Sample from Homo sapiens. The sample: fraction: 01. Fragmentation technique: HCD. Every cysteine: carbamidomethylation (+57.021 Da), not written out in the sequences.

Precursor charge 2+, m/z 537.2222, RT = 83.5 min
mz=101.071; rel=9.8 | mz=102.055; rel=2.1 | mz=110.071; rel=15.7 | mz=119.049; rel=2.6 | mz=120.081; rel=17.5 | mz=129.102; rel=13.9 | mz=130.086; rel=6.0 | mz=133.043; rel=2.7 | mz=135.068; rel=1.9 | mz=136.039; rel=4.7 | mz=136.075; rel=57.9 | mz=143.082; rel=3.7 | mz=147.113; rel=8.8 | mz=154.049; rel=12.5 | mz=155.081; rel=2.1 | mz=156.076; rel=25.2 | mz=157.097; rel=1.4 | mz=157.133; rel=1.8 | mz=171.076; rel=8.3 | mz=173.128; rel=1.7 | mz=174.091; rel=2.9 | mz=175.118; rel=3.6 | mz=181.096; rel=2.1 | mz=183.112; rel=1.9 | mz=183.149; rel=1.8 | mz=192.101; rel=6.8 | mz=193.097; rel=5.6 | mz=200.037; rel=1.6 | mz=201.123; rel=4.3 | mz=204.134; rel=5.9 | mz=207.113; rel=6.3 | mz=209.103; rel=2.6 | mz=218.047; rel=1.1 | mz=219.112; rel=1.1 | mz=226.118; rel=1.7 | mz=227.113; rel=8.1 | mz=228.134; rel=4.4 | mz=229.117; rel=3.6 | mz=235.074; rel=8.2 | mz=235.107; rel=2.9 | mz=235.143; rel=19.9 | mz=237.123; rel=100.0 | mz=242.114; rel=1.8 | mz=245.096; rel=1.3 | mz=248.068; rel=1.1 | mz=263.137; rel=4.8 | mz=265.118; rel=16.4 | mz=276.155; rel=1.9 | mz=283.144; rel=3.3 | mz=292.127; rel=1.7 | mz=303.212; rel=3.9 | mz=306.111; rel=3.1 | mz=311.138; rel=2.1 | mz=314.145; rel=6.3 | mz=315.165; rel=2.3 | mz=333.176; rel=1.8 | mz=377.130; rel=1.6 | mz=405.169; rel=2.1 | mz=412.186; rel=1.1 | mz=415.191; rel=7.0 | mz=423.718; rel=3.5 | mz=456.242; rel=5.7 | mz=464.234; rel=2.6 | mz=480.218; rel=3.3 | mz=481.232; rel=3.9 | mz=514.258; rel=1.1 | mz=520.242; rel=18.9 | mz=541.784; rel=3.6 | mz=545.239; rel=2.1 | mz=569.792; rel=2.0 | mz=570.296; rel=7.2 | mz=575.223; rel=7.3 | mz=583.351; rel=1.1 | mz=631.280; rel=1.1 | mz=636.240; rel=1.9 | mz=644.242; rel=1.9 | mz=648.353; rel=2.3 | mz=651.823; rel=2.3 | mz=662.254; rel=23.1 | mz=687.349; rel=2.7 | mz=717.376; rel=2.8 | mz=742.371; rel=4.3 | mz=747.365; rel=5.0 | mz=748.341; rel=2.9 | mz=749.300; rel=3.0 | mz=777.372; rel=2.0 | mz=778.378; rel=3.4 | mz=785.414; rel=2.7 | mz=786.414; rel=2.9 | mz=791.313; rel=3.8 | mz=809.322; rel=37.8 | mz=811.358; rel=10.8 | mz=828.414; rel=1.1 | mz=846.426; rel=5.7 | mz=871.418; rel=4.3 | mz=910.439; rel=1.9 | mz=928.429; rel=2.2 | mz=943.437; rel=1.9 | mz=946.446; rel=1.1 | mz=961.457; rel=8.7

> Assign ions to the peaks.
156.076 is y1 | 227.113 is y2 | 314.145 is y3 | 415.191 is y4 | 575.223 is y5 | 662.254 is y6 | 809.322 is y7 | 405.169 is y7^2+ | 265.118 is b2 | 412.186 is b3 | 209.103 is y2-H2O | 644.242 is y6-H2O | 791.313 is y7-H2O | 237.123 is a2 | 207.113 is internal FS-CO | 235.107 is internal FS | 248.068 is internal SC | 283.144 is internal YF-CO | 311.138 is internal YF | 110.071 is imm H | 120.081 is imm F | 133.043 is imm C(cam) | 136.075 is imm Y

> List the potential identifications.
TYFSCTSAH
Chance of being right: 0.99
Other candidates: none found
Probable co-eluting peptide: SM(ox)AYGPAQHAISTEK (3+, m/z 536.26): 147.113 is y1 | 235.074 is b2 | 276.155 is y2 | 306.111 is b3 | 464.234 is y4 | 648.353 is y6 | 785.414 is y7